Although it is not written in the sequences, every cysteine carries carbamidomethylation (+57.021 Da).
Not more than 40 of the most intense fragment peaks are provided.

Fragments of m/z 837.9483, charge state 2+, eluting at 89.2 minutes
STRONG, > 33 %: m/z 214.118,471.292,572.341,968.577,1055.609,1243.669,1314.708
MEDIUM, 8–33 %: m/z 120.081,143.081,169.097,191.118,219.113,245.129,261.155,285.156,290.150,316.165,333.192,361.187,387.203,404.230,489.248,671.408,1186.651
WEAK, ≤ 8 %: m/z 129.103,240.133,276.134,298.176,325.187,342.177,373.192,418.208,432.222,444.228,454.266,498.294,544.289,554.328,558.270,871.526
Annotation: 120.081 Imm-F, 129.103 y1-H2O, 143.081 b2, 191.118 internal AF-CO, 214.118 b3, 219.113 internal AF, 261.155 y2, 276.134 internal FAG, 290.150 internal AAF, 298.176 internal PSI, 325.187 internal PLN, 333.192 a4, 361.187 b4, 404.230 a5, 432.222 b5, 454.266 y4-NH3, 471.292 y4, 489.248 b6, 498.294 internal PSIVT, 554.328 y5-H2O, 572.341 y5, 671.408 y6, 871.526 y8, 968.577 y9, 1055.609 y10, 1186.651 y11, 1243.669 y12, 1314.708 y13
Rank 1: AAAFAGMSPSIVTPLNK [0.99]
Calculated mass: 1673.8811 Da
Matched intensity: 86%
Bond coverage: 12 of 16
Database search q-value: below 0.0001

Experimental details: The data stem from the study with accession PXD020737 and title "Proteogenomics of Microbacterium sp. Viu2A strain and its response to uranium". The specimen is from Microbacterium sp. Sample details: strain: Viu2A. The protease here was trypsin. Spectra from Q Exactive HF.